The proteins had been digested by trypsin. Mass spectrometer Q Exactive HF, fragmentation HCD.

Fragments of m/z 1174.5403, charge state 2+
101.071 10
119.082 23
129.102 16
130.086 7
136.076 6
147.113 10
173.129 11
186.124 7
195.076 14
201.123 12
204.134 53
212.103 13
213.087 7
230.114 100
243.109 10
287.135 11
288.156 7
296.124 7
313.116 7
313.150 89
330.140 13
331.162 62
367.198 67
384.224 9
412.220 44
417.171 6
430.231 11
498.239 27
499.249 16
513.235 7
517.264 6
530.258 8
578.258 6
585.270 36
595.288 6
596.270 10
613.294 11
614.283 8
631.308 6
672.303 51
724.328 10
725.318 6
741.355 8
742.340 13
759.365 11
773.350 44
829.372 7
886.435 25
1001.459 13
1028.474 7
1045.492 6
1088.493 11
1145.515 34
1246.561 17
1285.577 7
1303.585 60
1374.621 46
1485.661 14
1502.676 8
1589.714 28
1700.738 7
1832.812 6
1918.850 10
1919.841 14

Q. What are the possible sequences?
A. TQTVSNQSQAGTGSDLTSSMYGK (very high)

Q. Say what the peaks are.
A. {"Imm-Q": 101.071, "y1-H2O": 129.102, "y1-NH3": 130.086, "Imm-Y": 136.076, "y1": 147.113, "internal-TV-CO": 173.129, "y2-H2O": 186.124, "internal-TV": 201.123, "y2": 204.134, "b2-H2O": 212.103, "b2-NH3": 213.087, "b2": 230.114, "internal-NQ": 243.109, "internal-SQA": 287.135, "internal-TVS": 288.156, "b3-H2O": 313.150, "internal-SNQ": 330.140, "b3": 331.162, "y3": 367.198, "b4-H2O": 412.220, "internal-SNQS": 417.171, "b4": 430.231, "y4": 498.239, "b5-H2O": 499.249, "b5": 517.264, "y5": 585.270, "b6-H2O": 613.294, "b6-NH3": 614.283, "b6": 631.308, "y6": 672.303, "b7-H2O": 741.355, "b7-NH3": 742.340, "b7": 759.365, "y7": 773.350, "b8-NH3": 829.372, "y8": 886.435, "y9": 1001.459, "b10-NH3": 1028.474, "b10": 1045.492, "y10": 1088.493, "y11": 1145.515, "y12": 1246.561, "y13-H2O": 1285.577, "y13": 1303.585, "y14": 1374.621, "y15-NH3": 1485.661, "y15": 1502.676, "y16": 1589.714, "y17-NH3": 1700.738, "b19-H2O": 1832.812, "y19": 1918.850, "y19 iso1": 1919.841}

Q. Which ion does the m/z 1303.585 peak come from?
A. The signal at m/z 1303.585 is annotated y13: the last 13 residues (GTGSDLTSSMYGK), charge 1+.

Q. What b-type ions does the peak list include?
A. b2, b3, b4, b5, b6, b7 and b10.

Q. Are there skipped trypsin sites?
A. Count: 0.